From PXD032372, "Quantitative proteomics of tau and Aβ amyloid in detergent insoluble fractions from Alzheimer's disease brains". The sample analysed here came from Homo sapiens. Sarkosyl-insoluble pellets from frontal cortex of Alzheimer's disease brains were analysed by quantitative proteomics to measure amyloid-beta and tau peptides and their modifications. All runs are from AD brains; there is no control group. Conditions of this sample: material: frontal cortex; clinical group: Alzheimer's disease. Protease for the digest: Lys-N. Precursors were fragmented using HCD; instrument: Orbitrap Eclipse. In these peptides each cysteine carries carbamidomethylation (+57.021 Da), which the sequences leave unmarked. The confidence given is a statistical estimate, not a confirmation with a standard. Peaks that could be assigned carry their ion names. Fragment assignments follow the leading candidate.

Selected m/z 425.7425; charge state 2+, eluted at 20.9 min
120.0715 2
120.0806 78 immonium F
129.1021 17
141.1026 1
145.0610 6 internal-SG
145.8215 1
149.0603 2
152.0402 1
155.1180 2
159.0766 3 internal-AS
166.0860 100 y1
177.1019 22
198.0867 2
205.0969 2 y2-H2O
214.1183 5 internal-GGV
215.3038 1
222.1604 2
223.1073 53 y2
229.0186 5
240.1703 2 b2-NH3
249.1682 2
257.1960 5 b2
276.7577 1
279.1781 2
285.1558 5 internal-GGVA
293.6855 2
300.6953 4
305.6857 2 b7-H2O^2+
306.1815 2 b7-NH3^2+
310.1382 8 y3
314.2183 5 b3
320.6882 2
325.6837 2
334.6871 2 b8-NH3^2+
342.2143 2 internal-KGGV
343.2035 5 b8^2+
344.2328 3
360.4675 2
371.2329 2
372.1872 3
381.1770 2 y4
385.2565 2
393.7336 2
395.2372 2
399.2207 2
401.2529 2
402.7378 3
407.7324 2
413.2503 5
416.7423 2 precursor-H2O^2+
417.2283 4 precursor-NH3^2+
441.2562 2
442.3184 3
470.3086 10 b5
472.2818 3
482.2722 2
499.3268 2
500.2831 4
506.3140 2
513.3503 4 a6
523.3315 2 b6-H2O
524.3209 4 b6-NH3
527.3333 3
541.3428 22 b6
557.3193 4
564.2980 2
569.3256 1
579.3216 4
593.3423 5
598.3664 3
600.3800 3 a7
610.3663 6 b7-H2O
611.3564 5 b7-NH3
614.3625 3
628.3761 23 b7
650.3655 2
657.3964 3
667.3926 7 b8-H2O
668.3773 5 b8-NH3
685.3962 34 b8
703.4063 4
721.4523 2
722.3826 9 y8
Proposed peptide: KKGGVASGF (confident, 99%)
Mods: none; Formula: C38H63N11O11; Monoisotopic mass: 849.4709 Da; Error: -0.5 ppm; Matched intensity: 73%; Cleavages seen: 7 of 8; Observed mass: 849.470 Da